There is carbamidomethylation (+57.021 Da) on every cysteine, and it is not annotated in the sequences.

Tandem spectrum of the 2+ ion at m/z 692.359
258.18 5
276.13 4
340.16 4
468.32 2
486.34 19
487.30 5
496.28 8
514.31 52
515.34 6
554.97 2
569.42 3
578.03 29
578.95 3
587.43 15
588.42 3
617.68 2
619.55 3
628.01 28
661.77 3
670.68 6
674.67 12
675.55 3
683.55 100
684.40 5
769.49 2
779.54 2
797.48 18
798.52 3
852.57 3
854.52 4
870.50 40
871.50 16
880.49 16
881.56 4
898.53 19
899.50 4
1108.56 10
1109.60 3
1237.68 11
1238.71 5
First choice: ERLDGPETPLEK
P(correct): 99%
Chemical formula: C59H98N16O22
Theoretical neutral mass: 1382.7042 Da
Protein: Uncharacterized protein (Tb09.160.3800, Q38F25)
Position in protein: 81-92
Species: Trypanosoma brucei
Interpreted peaks: 276.13 y2; 468.32 y4-H2O; 486.34 y4; 487.30 y4 13C; 496.28 b4-H2O; 514.31 b4; 515.34 b4 13C; 569.42 y5-H2O; 587.43 y5; 588.42 y5 13C; 628.01 y11++; 683.55 precursor-H2O++; 769.49 a7; 779.54 b7-H2O; 797.48 b7; 798.52 b7 13C; 852.57 y8-H2O; 870.50 y8; 871.50 y8 13C; 880.49 b8-H2O; 898.53 b8; 899.50 b8 13C; 1108.56 b10; 1109.60 b10 13C; 1237.68 b11; 1238.71 b11 13C

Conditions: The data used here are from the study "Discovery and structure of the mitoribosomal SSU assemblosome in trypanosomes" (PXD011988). Taxon: Trypanosoma brucei brucei TREU927. The sample: strain: TREU927; material: affinity-purified mitoribosomal small subunit assembly intermediate. Protein digestion was performed with trypsin. The instrument was LTQ Orbitrap Elite. Fragment m/z values are accurate only to about 0.5.